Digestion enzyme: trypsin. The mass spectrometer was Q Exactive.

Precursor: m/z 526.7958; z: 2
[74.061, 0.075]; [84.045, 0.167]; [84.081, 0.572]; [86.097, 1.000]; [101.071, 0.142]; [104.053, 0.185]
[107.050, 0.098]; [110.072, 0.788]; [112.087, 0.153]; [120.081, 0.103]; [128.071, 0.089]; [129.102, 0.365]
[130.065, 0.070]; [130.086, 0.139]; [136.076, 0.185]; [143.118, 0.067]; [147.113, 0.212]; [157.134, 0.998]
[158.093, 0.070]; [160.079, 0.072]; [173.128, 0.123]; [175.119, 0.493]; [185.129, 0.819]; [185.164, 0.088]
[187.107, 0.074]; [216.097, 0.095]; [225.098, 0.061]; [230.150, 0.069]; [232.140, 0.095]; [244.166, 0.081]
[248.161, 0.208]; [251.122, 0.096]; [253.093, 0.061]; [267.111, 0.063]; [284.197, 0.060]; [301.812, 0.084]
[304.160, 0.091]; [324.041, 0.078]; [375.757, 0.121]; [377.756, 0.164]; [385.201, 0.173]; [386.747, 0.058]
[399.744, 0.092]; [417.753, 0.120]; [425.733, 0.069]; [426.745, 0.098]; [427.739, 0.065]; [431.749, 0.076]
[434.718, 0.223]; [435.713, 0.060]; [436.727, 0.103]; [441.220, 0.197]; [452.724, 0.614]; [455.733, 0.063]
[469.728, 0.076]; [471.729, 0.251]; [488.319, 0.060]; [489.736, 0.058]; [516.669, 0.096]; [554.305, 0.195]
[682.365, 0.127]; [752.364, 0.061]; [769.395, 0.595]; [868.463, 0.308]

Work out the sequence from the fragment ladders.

Precursor: m/z 526.7958; charge: 2+; neutral mass: 1051.577 Da.

y ions read from the C-terminal end; the starting point is water plus a proton (19.018):
y1 175.119: +156.101 = R
y2 304.160: +129.041 = E
y3 441.220: +137.060 = H
y4 554.305: +113.085 = L/I
y5 682.365: +128.060 = Q
y6 769.395: +87.030 = S
y7 868.463: +99.068 = V
Intact peptide (MH+) less the final y ion: 184.12 = a gap consistent with A + L/I

b ladder, read from the N-terminal end, beginning with a proton (1.007):
b2 185.129: +184.122 = a gap consistent with A + L/I
b3 284.197: +99.068 = V

Partial sequence: [184.122 Da]VSQLHER. Mass does not tell L from I, so L stands for either.

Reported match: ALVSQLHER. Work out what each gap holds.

- AL: calculated 184.121, observed 184.122
Peptide mass: 1051.577 Da (calculated).

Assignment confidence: almost certain, 99%
Identified fragments: y1 175.119, y2 304.160, y3 441.220, y4 554.305, y5 682.365, y6 769.395, y6^2 385.201, y7 868.463, b2 185.129, b3 284.197, y1-NH3 158.093, y6-NH3 752.364, y7-H2O^2 425.733, a2 157.134, VS internal 187.107, SQ internal 216.097, HE internal 267.111, imm(E-H2O) 84.045, imm(L/I) 86.097, imm(Q) 101.071, imm(H) 110.072, imm(R-NH3) 112.087